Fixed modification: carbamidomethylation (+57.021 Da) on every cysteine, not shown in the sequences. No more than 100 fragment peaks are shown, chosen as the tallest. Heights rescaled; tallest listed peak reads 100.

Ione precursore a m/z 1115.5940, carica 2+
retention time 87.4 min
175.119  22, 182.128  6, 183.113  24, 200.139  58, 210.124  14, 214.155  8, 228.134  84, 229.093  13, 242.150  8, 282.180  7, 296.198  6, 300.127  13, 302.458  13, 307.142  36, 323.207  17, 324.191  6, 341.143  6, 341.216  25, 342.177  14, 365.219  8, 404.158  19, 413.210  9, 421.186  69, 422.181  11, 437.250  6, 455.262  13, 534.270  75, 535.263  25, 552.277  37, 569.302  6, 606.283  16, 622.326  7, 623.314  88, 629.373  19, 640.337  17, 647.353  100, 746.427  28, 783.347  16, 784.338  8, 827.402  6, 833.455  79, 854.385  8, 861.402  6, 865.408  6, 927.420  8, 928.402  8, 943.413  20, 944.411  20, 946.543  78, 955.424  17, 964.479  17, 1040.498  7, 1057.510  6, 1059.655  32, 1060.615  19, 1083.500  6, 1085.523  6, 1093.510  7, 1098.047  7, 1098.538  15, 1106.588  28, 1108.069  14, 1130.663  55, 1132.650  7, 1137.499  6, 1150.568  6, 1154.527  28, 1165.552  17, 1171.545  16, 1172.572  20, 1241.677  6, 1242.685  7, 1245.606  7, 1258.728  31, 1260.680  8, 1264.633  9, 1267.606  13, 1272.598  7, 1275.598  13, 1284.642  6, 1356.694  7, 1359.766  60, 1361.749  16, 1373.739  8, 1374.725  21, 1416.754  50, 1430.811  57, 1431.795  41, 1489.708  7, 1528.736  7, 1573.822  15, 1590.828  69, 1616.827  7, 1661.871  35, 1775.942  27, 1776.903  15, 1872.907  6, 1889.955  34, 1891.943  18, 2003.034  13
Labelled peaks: {"y2": 307.14, "y3": 421.19, "y4": 534.27, "y5": 647.35, "y6": 746.43, "y7": 833.46, "y8": 946.54, "y10": 1130.66, "y11": 1258.73, "y12": 1359.77, "y13": 1430.81, "y14": 1590.83, "y15": 1661.87, "y16": 1775.94, "y17": 1889.96, "y18": 2003.03, "b2": 228.13, "b3": 341.22, "b4": 455.26, "b5": 569.30, "b6": 640.34, "b11": 1171.55, "b12": 1284.64, "y3-NH3": 404.16, "y11-NH3": 1241.68, "y14-NH3": 1573.82, "y17-NH3": 1872.91, "b2-H2O": 210.12, "b3-H2O": 323.21, "b3-NH3": 324.19, "b4-H2O": 437.25, "b5-NH3": 552.28, "b6-H2O": 622.33, "b6-NH3": 623.31, "b7-NH3": 783.35, "b8-NH3": 854.39, "b9-NH3": 955.42, "b10-NH3": 1083.50, "b11-NH3": 1154.53, "b12-NH3": 1267.61, "a2": 200.14, "precursor-H2O^2+": 1106.59, "internal NN": 229.09, "internal NNA": 300.13, "internal INN": 342.18, "y11-NH3 iso1": 1242.69}
First choice: QVINNACATQAILSVLLNCK
Match probability: 90%
Modified residues: only the fixed ones; Formula: C94H164N28O30S2; Mass error: +5.6 ppm; Explained intensity: 68%; Bond coverage: 17 of 19; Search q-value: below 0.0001; Protein match: Ubiquitin carboxyl-terminal hydrolase (100113979, A0A7M7GH14)

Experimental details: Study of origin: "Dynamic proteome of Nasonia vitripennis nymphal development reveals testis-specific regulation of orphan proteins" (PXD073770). Organism(s): Nasonia vitripennis. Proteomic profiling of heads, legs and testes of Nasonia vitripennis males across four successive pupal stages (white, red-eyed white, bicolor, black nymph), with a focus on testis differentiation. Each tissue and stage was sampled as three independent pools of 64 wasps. The protease used was trypsin. Tandem mass spectra were obtained on Q Exactive HF.